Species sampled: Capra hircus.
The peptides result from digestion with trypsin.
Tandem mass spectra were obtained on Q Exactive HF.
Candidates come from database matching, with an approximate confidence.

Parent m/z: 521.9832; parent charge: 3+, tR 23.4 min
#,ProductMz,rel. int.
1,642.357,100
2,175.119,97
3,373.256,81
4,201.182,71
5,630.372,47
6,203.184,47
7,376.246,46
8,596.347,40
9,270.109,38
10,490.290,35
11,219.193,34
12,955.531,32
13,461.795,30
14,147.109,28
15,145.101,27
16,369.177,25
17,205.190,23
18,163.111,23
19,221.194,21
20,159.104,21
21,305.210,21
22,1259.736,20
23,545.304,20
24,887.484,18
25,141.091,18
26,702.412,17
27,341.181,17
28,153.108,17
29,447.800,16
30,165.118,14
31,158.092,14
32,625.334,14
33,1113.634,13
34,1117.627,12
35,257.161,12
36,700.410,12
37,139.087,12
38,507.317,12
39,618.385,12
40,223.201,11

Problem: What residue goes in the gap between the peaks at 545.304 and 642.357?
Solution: The separation is 97.053, consistent with proline (P) at residue mass 97.053.

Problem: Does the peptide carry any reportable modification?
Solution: Yes, it is modified: an iTRAQ 8-plex tag on the N-terminus and an iTRAQ 8-plex tag on K3.

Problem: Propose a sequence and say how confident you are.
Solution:
1. (itraq8)-ANK(itraq8)PGDVVR, probability 0.99

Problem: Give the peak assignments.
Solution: 158.092 is y1-NH3 | 175.119 is y1 | 257.161 is y2-NH3 | 270.109 is internal PGD | 305.210 is tag ion | 369.177 is internal PGDV | 373.256 is y3 | 376.246 is b1 | 461.795 is b3++ | 490.290 is b2 | 545.304 is y5 | 596.347 is b6++ | 625.334 is y6-NH3 | 642.357 is y6

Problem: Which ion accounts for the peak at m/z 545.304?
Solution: Ion y5 is the peak at m/z 545.304: the last 5 residues (GDVVR), charge 1+.

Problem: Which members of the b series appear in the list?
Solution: b1, b2, b3 and b6.

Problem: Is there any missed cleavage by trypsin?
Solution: There are none.

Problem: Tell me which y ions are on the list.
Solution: y1, y3, y5 and y6.